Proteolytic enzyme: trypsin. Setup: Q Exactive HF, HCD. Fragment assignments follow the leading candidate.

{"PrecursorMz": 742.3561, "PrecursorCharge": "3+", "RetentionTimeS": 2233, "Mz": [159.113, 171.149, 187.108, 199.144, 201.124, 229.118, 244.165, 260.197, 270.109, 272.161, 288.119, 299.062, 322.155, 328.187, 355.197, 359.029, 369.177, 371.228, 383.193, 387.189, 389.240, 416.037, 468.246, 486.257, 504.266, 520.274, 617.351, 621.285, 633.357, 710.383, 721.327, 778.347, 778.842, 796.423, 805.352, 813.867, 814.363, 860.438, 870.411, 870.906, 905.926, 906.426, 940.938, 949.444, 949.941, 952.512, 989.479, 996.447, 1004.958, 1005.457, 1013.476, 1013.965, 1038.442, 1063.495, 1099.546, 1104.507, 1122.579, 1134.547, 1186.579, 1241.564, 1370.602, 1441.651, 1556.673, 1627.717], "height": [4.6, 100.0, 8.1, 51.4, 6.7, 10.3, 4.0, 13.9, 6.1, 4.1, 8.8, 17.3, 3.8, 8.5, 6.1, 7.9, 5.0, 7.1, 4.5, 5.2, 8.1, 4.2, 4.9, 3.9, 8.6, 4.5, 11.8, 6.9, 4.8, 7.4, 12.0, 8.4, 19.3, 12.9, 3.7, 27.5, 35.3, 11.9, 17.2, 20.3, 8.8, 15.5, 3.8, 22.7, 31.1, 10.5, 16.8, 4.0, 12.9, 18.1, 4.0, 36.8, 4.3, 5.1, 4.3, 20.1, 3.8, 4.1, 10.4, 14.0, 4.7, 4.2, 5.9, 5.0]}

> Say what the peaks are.
y2 +LK (260.20); y3 +E (389.24); y4 +D (504.27); y5 +I (617.35); y8 +GAD (860.44); y9 +E (989.48); y10 +N(deam) (1104.51); y11 +H (1241.56); y11++ (621.29); y12 +E (1370.60); y13 +A (1441.65); y13++ (721.33); y14++ +N (778.35); y15++ +A (813.87); y16++ +I (870.41); y17++ +A (905.93); y18++ +S (949.44); y19++ +E (1013.97); y20++ +V (1063.50); b2 +VV (199.14); b3 +E (328.19); b5 +SA (486.26); y3-H2O (371.23); y15-NH3++ (805.35); y18-NH3++ (940.94); y19-H2O++ (1004.96); y19-NH3++ (1005.46); b5-H2O (468.25); a2 (171.15); internal-VE-CO (201.12); internal-VE (229.12); internal-ESA-H2O (270.11); internal-SAI (272.16); internal-ESA (288.12); internal-VESA (387.19); y15++ iso1 (814.36); y16++ iso1 (870.91); y17++ iso1 (906.43); y18++ iso1 (949.94)

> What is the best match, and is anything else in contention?
1) VVESAIANAEHN(deam)EGADIDELK (prob. 0.99)

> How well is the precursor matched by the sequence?
Computed m/z 742.3571, giving -1.4 ppm error.

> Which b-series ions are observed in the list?
b2, b3 and b5.

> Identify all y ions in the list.
y2, y3, y4, y5, y8, y9, y10, y11, y12, y13, y14, y15, y16, y17, y18, y19 and y20.

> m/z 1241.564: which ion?
At m/z 1241.564: y11, corresponding to the last 11 residues (HNEGADIDELK), charge 1+.